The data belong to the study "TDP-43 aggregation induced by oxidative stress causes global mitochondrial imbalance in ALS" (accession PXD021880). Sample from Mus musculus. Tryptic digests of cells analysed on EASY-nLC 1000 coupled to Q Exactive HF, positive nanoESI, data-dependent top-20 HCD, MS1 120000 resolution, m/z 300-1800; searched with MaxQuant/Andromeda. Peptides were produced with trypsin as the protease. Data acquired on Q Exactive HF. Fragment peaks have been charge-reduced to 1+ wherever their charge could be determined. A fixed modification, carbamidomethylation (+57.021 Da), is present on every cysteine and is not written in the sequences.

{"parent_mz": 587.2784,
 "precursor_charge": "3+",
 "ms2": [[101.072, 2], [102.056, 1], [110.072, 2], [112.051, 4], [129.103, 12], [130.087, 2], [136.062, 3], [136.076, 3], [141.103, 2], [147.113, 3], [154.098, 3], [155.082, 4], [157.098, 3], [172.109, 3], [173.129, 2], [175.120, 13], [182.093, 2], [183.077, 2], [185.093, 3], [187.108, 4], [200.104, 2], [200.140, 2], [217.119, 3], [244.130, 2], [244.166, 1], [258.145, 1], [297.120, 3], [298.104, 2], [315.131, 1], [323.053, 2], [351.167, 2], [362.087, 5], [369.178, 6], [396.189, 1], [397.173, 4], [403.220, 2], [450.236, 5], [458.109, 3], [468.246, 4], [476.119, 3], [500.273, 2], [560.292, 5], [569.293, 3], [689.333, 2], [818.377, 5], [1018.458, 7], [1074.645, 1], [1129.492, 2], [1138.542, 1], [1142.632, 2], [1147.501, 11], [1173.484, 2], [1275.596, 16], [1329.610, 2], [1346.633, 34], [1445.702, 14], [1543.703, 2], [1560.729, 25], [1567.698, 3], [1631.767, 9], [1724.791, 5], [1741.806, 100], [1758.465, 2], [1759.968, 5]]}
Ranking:
- QADVAKEAEEENRDR - 0.99
PTMs: none
Formula: C69H114N24O30
Theoretical neutral mass: 1758.8133 Da
Explained intensity: 46%
Protein match: Ribosome biogenesis protein BRX1 homolog (Brix1, Q9DCA5)
Position in protein: 32-46
Interpreted peaks: y1 = 175.12, y4 = 560.29, y5 = 689.33, y6 = 818.38, y8 = 1018.46, y9 = 1147.50, y10 = 1275.60, y11 = 1346.63, y12 = 1445.70, y13 = 1560.73, y14 = 1631.77, b2 = 200.10, b3 = 315.13, y9-H2O = 1129.49, y11-NH3 = 1329.61, y13-NH3 = 1543.70, b2-H2O = 182.09, b2-NH3 = 183.08, b3-H2O = 297.12, b3-NH3 = 298.10, b4-H2O = 396.19, b4-NH3 = 397.17, b14-H2O = 1567.70, a1 = 101.07, a2 = 172.11, AK internal = 200.14, KE internal = 258.15, immonium E = 102.06